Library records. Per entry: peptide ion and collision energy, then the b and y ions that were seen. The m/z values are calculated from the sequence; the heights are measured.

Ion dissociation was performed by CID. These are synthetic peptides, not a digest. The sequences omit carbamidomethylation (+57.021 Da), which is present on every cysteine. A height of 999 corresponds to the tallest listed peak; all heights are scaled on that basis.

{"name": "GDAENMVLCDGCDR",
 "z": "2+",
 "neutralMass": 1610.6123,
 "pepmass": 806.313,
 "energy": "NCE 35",
 "peak_list": [[895.340, 999, "y7"], [782.256, 621, "y6"], [994.408, 416, "y8"], [622.225, 258, "y5"], [717.287, 240, "b7"], [830.371, 177, "b8"], [507.198, 170, "y4"], [1239.491, 122, "y10"], [1125.449, 114, "y9"], [618.219, 105, "b6"], [990.402, 96, "b9"], [720.289, 83, "y12 2+"], [1105.429, 81, "b10"], [684.771, 34, "y11 2+"], [620.249, 34, "y10 2+"], [450.177, 33, "y3"], [1437.508, 32, "b13"], [487.178, 28, "b5"], [1162.450, 21, "b11"], [373.135, 21, "b4"], [1322.481, 17, "b12"], [290.146, 16, "y2"], [777.803, 9, "y13 2+"], [1439.571, 7, "y12"], [1368.534, 5, "y11"], [244.093, 5, "b3"], [563.228, 3, "y9 2+"], [497.708, 3, "y8 2+"], [448.173, 3, "y7 2+"]]}

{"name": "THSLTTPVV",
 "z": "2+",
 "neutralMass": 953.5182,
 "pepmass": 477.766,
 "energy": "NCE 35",
 "peak_list": [[419.227, 999, "b8 2+"], [837.446, 427, "b8"], [641.325, 414, "b6"], [314.207, 380, "y3"], [369.693, 273, "b7 2+"], [540.278, 90, "b5"], [415.255, 80, "y4"], [738.378, 26, "b7"], [439.230, 20, "b4"], [217.155, 17, "y2"], [516.303, 11, "y5"], [716.419, 10, "y7"], [326.146, 8, "b3"], [239.114, 8, "b2"], [427.243, 7, "y8 2+"], [629.387, 3, "y6"], [220.119, 1, "b4 2+"]]}

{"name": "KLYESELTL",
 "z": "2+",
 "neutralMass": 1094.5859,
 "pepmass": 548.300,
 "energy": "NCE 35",
 "peak_list": [[482.753, 999, "b8 2+"], [964.499, 808, "b8"], [863.451, 761, "b7"], [233.150, 376, "y2"], [534.292, 206, "b4"], [750.367, 159, "b6"], [562.308, 100, "y5"], [621.324, 95, "b5"], [405.250, 78, "b3"], [346.234, 75, "y3"], [475.276, 71, "y4"], [691.351, 65, "y6"], [854.414, 62, "y7"], [432.229, 47, "b7 2+"], [242.186, 33, "b2"], [375.687, 9, "b6 2+"], [967.498, 6, "y8"], [311.166, 1, "b5 2+"]]}

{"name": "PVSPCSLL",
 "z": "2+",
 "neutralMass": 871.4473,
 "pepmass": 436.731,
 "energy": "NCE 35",
 "peak_list": [[741.360, 999, "b7"], [628.276, 230, "b6"], [589.301, 220, "y5"], [541.244, 206, "b5"], [284.160, 183, "b3"], [132.102, 134, "y1"], [332.218, 130, "y3"], [245.186, 118, "y2"], [381.213, 46, "b4"], [197.128, 22, "b2"], [492.249, 19, "y4"], [775.402, 15, "y7"], [676.333, 11, "y6"]]}

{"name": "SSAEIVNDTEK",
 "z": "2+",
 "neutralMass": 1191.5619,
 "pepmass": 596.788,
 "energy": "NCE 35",
 "peak_list": [[705.341, 999, "y6"], [587.304, 561, "b6"], [606.273, 555, "y5"], [818.425, 481, "y7"], [488.235, 418, "b5"], [509.756, 232, "y9 2+"], [375.151, 202, "b4"], [947.468, 198, "y8"], [1018.505, 165, "y9"], [492.230, 120, "y4"], [377.203, 63, "y3"], [1046.464, 57, "b10"], [701.346, 47, "b7"], [816.373, 38, "b8"], [917.421, 30, "b9"], [246.108, 27, "b3"], [553.272, 21, "y10 2+"], [474.238, 21, "y8 2+"], [276.155, 18, "y2"], [175.071, 12, "b2"], [409.716, 11, "y7 2+"], [1105.537, 5, "y10"], [353.174, 3, "y6 2+"]]}

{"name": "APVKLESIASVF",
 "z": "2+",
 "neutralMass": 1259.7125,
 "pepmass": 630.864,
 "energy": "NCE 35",
 "peak_list": [[548.324, 999, "b11 2+"], [838.503, 774, "b8"], [996.572, 658, "b10"], [909.540, 624, "b9"], [498.790, 546, "b10 2+"], [638.387, 311, "b6"], [423.224, 300, "y4"], [265.155, 253, "y2"], [396.261, 236, "b4"], [1095.641, 200, "b11"], [595.345, 136, "y11 2+"], [509.345, 127, "b5"], [455.274, 113, "b9 2+"], [352.187, 106, "y3"], [725.419, 100, "b7"], [268.166, 97, "b3"], [993.562, 96, "y9"], [536.308, 83, "y5"], [623.340, 66, "y6"], [752.383, 52, "y7"], [865.467, 52, "y8"], [419.755, 50, "b8 2+"], [1092.630, 47, "y10"], [497.284, 37, "y9 2+"], [363.213, 13, "b7 2+"], [319.697, 1, "b6 2+"]]}

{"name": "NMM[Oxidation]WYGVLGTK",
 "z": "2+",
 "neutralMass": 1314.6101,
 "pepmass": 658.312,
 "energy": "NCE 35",
 "peak_list": [[923.499, 999, "y8"], [1070.534, 853, "y9"], [574.356, 843, "y6"], [737.419, 733, "y7"], [601.291, 623, "y10 2+"], [742.269, 411, "b5"], [393.126, 398, "b3"], [418.266, 351, "y4"], [535.771, 330, "y9 2+"], [579.205, 326, "b4"], [1169.512, 280, "b10"], [305.182, 233, "y3"], [898.359, 220, "b7"], [246.091, 204, "b2"], [1011.443, 192, "b8"], [517.334, 138, "y5"], [799.290, 115, "b6"], [248.160, 81, "y2"], [1068.464, 76, "b9"], [462.253, 59, "y8 2+"], [369.213, 25, "y7 2+"], [259.171, 23, "y5 2+"], [1201.574, 22, "y10"]]}